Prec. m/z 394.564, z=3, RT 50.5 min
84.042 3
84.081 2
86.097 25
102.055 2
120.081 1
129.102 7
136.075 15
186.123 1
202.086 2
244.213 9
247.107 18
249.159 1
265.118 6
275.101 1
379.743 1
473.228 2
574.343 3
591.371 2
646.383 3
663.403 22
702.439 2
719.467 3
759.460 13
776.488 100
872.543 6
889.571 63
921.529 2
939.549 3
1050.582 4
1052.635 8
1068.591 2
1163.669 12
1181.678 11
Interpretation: EYLGKFRRL [firm]
Modified residues: none | Chemical formula: C55H88N16O13 | Explained intensity: 76% | Backbone bonds with an ion: 6 of 8 | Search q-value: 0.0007 | From protein: La-related protein 1 (LARP1, Q6PKG0) | Location: 1013-1021 | Species: Homo sapiens | Measured neutral mass: 1180.670 Da | Residues the ladder does not order: F6-R8
Matched peaks:
| m/z | ion |
|---|---|
| 591.371 | y4 |
| 719.467 | y5 |
| 776.488 | y6 |
| 889.571 | y7 |
| 1052.635 | y8 |
| 1050.582 | b8 |
| 574.343 | y4-17 |
| 702.439 | y5-17 |
| 759.460 | y6-17 |
| 872.543 | y7-17 |
| 275.101 | b2-18 |
| 102.055 | a1 |
| 265.118 | a2 |
| 1181.678 | precursor |
| 186.123 | internal-GK |
| 84.081 | Imm-K-17 |
| 86.097 | Imm-L/I |
| 120.081 | Imm-F |
| 136.075 | Imm-Y |

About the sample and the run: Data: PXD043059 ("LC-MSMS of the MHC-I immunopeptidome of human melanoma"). The material is from Homo sapiens. Sample details: extract: MHC class I immunoprecipitated peptides. The analysis was done without digesting the sample with a protease. The data come from orbitrap.